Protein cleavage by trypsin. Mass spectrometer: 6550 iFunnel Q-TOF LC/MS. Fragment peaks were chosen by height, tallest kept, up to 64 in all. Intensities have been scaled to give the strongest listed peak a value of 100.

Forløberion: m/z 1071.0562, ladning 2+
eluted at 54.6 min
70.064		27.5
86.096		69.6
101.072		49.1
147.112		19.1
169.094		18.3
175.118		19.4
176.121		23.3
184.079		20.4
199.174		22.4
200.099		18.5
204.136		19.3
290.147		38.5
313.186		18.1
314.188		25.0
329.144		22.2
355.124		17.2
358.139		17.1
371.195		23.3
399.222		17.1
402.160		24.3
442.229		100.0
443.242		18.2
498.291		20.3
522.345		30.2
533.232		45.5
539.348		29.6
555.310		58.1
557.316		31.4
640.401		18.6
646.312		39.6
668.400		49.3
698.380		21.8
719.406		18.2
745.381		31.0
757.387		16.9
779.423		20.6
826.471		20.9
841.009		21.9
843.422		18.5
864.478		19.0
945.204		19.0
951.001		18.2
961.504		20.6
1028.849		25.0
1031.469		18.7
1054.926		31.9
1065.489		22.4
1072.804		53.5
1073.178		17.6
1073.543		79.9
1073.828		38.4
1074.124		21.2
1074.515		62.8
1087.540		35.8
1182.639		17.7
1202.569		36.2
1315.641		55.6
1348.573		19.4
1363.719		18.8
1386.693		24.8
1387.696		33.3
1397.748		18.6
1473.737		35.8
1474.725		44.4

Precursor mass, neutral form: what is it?
Computed: 2140.098 Da. Method: (m/z − 1.00728) × 2.

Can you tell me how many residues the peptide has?
Its length is 19 residues.

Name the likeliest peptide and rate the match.
LEQAILSALDDVQVLNEDR
Certainty: 99%
Other candidates: n/a

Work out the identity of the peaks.
175.118	y1
290.147	y2
533.232	y4
646.312	y5
745.381	y6
1087.540	y9
1202.569	y10
1315.641	y11
1386.693	y12
1473.737	y13
371.195	b3
442.229	b4
555.310	b5
668.400	b6
826.471	b8
402.160	y3-NH3
640.401	a6
313.186	int QAI
329.144	int EQA
86.096	immonium L/I
101.072	immonium Q
1387.696	y12 isotope

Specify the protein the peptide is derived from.
NAD-specific glutamate dehydrogenase (gdhB, Q88L55), residues 728 to 746.